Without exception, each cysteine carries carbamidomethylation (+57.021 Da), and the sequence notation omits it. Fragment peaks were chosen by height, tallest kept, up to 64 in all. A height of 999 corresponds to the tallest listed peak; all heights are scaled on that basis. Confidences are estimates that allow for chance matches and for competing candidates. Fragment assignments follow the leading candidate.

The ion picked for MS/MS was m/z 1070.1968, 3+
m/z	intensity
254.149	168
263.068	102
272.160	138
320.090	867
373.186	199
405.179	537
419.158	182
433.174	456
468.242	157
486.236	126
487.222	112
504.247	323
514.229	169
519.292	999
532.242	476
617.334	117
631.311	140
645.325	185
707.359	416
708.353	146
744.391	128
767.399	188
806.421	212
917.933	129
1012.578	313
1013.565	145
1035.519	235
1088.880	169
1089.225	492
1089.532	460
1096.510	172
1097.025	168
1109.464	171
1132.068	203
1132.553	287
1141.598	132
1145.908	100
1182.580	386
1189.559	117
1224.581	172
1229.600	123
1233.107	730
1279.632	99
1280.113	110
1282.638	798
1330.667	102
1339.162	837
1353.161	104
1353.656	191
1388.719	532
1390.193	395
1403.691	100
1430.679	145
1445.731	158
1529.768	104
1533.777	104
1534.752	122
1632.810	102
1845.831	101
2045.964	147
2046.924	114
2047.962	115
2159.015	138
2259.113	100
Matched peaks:
519.29 → y4
707.36 → y6 +GM
806.42 → y7 +V
1035.52 → y9 +TQ
1132.07 → y20²⁺
1182.58 → y21²⁺ +T
1233.11 → y22²⁺ +T
1282.64 → y23²⁺ +V
1339.16 → y24²⁺ +I
1388.72 → y25²⁺ +V
320.09 → b3 +GM(ox)D
433.17 → b4 +I
532.24 → b5 +V
645.33 → b6 +I
744.39 → b7 +V
1280.11 → b24²⁺
1224.58 → y22-NH3²⁺
1330.67 → y24-NH3²⁺
468.24 → b5-CH4SO
514.23 → b5-H2O
405.18 → a4
504.25 → a5
617.33 → a6
263.07 → internal-M(ox)D
373.19 → internal-PFQ
Best hit: GM(ox)DIVIVTTANSDEEARELLTQVGMPFQK (90%)
Theoretical neutral mass: 3207.5792 Da
Mass error: -3.3 ppm
Backbone bonds with an ion: 12 of 28
Measured neutral mass: 3207.569 Da
Residues whose order the peaks leave open: G1-D3, A10-L20, T21-Q22, P26-K29

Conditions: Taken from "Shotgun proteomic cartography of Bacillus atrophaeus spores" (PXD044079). Taxon: Bacillus atrophaeus ATCC 9372. Sample conditions: strain: ATCC 9372; material: spores; extract: SDS-PAGE single band, trypsin digest. The digest was prepared with trypsin. Recorded on Q Exactive HF.